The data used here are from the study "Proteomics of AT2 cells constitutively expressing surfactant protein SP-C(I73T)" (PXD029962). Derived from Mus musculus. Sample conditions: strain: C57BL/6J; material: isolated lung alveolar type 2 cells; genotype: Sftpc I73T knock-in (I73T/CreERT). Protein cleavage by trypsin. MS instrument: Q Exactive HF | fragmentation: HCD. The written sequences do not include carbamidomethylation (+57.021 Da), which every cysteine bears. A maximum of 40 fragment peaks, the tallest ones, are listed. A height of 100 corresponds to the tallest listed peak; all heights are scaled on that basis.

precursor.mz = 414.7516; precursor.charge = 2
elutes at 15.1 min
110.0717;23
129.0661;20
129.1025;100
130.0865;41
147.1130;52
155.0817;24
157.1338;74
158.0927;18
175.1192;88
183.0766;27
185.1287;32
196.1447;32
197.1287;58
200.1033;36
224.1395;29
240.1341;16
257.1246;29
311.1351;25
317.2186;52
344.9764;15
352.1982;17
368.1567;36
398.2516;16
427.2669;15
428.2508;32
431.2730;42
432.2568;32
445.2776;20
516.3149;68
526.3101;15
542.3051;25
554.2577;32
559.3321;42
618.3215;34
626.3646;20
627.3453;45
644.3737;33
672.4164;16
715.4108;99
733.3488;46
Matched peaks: y1-H2O at 129.1025; y1-NH3 at 130.0865; y1 at 147.1130; a2 at 157.1338; b2 at 185.1287; int. AQG at 257.1246; y3 at 317.2186; y4-H2O at 427.2669; y4-NH3 at 428.2508; y4 at 445.2776; y5 at 516.3149; y6-NH3 at 627.3453; y6 at 644.3737; y7 at 715.4108
Putative IDs:
* IAQAQGLK (0.99)
Modifications: none; Molecular formula: C36H65N11O11; Theoretical neutral mass: 827.4865 Da; Matched intensity: 47%; Cleavages seen: 6 of 7; From protein: Adenosine 5'-monophosphoramidase HINT2 (Hint2, Q9D0S9); Location: 121-128; Species: Mus musculus; Order not fixed by the main ion series: G6-L7